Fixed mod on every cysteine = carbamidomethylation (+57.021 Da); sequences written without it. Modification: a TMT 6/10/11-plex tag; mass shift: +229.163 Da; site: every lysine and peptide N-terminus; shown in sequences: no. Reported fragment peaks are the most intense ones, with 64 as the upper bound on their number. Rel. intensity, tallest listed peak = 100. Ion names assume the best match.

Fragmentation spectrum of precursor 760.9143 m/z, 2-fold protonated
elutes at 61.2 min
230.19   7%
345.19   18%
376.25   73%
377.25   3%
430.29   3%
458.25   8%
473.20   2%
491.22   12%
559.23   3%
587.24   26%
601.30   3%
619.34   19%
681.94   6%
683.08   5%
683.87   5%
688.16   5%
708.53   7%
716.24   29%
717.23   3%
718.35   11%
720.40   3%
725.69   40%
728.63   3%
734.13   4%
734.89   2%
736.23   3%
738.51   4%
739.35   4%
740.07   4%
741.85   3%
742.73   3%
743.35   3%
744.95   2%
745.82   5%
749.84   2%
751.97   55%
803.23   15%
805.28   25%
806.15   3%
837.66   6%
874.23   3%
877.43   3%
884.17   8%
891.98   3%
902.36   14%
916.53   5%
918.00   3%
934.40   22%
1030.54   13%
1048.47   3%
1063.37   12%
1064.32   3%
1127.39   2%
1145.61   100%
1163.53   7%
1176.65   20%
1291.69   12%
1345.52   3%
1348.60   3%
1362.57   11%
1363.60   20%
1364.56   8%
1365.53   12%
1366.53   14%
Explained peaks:
376.25 y1 +K
491.22 y2 +D
619.34 y3 +Q
718.35 y4 +V
805.28 y5 +S
934.40 y6 +E
1063.37 y7 +E
1176.65 y8 +L
345.19 b1 +D
458.25 b2 +L
587.24 b3 +E
716.24 b4 +E
803.23 b5 +S
902.36 b6 +V
1030.54 b7 +Q
1145.61 b8 +D
473.20 y2-18
601.30 y3-18
916.53 y6-18
1127.39 b8-18
430.29 a2
559.23 a3
751.97 precursor-18^2
377.25 y1+i
717.23 b4+i
806.15 y5+i
1064.32 y7+i
Call: DLEESVQDK (confident)
Monoisotopic mass: 1519.8135 Da; Error: +0.3 ppm; Bond coverage: 8 of 8; Protein's organism: Mus musculus; Order taken from the database: none

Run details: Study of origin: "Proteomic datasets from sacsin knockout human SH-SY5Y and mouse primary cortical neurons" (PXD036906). The biological material was derived from Mus musculus. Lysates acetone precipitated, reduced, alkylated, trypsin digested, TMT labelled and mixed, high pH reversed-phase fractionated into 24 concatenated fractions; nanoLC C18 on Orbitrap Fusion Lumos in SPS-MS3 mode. Enzymatic digestion was performed using trypsin. MS2 fragmentation method: CID. Fragment m/z values are accurate only to about 0.5.